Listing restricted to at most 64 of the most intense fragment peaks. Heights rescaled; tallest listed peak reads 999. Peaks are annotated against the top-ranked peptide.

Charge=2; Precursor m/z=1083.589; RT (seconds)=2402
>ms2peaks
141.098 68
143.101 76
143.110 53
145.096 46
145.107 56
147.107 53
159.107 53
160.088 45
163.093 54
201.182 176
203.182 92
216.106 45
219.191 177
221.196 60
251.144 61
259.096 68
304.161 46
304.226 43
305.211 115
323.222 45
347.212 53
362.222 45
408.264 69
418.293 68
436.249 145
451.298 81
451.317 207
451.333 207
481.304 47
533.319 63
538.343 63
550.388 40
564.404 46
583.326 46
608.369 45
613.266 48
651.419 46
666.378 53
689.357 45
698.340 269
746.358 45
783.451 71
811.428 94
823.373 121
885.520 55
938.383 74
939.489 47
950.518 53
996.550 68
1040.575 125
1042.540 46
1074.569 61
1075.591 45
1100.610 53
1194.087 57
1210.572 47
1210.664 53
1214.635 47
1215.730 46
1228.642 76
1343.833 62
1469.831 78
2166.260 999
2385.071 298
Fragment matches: 451.317 is y1; 564.404 is y2; 436.249 is b1; 583.326 is b2; 698.340 is b3; 811.428 is b4; 939.489 is b5; 1228.642 is b8; 1210.664 is y8-17; 408.264 is a1; 1074.569 is parent-18^2+; 305.211 is whole tag
Top candidate: [iTRAQ8plex]-MFDIQTSTWSTLK[iTRAQ8plex]
Assignment confidence: very strong, 99%
Alternative assignments: nothing close
Bonds covered: 8 of 12; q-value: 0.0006; Protein's organism: Arachis hypogaea; Measured neutral mass: 2165.163 Da; Residues whose order the peaks leave open: T6-T8, W9-T11

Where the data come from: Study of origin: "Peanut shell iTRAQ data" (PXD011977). The sample under study is from Arachis hypogaea. Sample conditions: run type: fraction series; material: shell; extract: high-pH reversed-phase peptide fraction; itraq channels: mixed treatment conditions. The proteins had been digested by trypsin. Instrument = TripleTOF 5600.